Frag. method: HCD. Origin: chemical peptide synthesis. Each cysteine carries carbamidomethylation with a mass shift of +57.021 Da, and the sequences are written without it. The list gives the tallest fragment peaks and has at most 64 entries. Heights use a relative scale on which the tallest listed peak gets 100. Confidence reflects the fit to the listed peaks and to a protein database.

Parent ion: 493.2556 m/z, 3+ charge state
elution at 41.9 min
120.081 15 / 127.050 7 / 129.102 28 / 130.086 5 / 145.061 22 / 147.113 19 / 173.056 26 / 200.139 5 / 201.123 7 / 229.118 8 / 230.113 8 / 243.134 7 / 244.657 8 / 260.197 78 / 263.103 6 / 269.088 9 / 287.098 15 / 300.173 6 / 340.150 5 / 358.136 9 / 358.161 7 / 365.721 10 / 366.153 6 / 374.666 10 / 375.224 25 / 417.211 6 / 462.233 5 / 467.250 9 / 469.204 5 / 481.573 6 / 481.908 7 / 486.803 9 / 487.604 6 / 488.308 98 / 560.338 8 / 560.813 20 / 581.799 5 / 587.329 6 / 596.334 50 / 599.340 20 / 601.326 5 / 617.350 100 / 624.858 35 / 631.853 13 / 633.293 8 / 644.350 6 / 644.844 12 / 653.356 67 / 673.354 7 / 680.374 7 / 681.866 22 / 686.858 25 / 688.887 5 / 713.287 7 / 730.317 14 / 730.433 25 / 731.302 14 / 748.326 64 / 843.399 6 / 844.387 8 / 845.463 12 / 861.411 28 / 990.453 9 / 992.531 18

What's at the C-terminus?
Residue: lysine (K).

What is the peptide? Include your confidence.
DGNAKFDLELDLK - 0.99

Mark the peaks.
- F immonium, 120.081
- y1-H2O, 129.102
- y1-NH3, 130.086
- a2, 145.061
- y1, 147.113
- b2, 173.056
- internal-AK, 200.139
- internal-DL-CO, 201.123
- internal-DL, 229.118
- internal-LE, 243.134
- y4 2+, 244.657
- y2, 260.197
- internal-FD, 263.103
- b3-H2O, 269.088
- b3, 287.098
- y5-H2O 2+, 300.173
- internal-DLE-H2O, 340.150
- b4, 358.136
- internal-DLE, 358.161
- y6 2+, 365.721
- b7-NH3 2+, 366.153
- b7 2+, 374.666
- y3, 375.224
- internal-AKFD, 462.233
- b5-NH3, 469.204
- y4, 488.308
- y9 2+, 560.813
- y10-H2O 2+, 587.329
- y10 2+, 596.334
- y5-H2O, 599.340
- y5, 617.350
- b6, 633.293
- y11-H2O 2+, 644.350
- y11-NH3 2+, 644.844
- y11 2+, 653.356
- y12-NH3 2+, 673.354
- y12 2+, 681.866
- b7-H2O, 730.317
- y6, 730.433
- b7-NH3, 731.302
- b7, 748.326
- b8-H2O, 843.399
- b8-NH3, 844.387
- y7, 845.463
- b8, 861.411
- b9, 990.453
- y8, 992.531

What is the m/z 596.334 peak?
m/z 596.334 is labelled y10 2+, which refers to the last 10 residues (AKFDLELDLK), charge 2+.